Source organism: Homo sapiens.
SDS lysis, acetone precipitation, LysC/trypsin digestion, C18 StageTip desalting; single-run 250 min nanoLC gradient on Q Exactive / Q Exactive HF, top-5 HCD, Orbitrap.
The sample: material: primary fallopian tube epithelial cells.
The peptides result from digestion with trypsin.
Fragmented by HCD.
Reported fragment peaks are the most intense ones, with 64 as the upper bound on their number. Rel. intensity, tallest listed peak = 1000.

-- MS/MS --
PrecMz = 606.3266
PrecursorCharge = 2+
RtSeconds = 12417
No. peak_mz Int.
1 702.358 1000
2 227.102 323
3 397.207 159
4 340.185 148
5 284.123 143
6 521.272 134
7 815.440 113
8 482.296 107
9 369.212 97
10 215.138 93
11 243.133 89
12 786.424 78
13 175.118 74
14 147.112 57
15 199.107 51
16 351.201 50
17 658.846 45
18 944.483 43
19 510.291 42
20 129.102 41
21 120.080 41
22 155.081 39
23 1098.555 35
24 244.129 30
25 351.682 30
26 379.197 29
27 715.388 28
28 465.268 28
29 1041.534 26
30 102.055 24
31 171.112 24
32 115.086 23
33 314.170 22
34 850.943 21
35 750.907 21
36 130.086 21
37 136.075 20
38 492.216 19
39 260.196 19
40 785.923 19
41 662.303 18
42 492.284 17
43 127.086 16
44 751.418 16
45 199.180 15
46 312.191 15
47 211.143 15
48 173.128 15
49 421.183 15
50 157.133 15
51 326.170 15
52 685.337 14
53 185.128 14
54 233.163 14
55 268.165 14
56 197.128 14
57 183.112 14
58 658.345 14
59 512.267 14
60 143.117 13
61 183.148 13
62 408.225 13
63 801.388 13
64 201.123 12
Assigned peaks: 175.118 is y1 +R | 421.183 is y3 +MD | 492.216 is y4 +A | 702.358 is y6 +PL | 351.682 is y6++ | 815.440 is y7 +I | 408.225 is y7++ | 944.483 is y8 +E | 1041.534 is y9 +P | 521.272 is y9++ | 1098.555 is y10 +G | 171.112 is b2 +LG | 268.165 is b3 +P | 397.207 is b4 +E | 510.291 is b5 +I | 685.337 is y6-NH3 | 512.267 is y9-H2O++ | 379.197 is b4-H2O | 492.284 is b5-H2O | 143.117 is a2 | 369.212 is a4 | 482.296 is a5 | 127.086 is int GP-CO | 155.081 is int GP | 157.133 is int LA-CO | 183.148 is int IP-CO | 185.128 is int LA | 199.107 is int PE-CO | 211.143 is int IP | 215.138 is int EI-CO | 227.102 is int PE | 243.133 is int EI | 284.123 is int GPE | 340.185 is int PEI | 102.055 is imm. E
Peptide call: LGPEIPLAMDR (0.99)
Modified residues: none
Chemical formula: C53H90N14O16S
Bond coverage: 8 of 10
Protein: Alkaline phosphatase, placental type (ALPP, P05187)
Protein's organism: Homo sapiens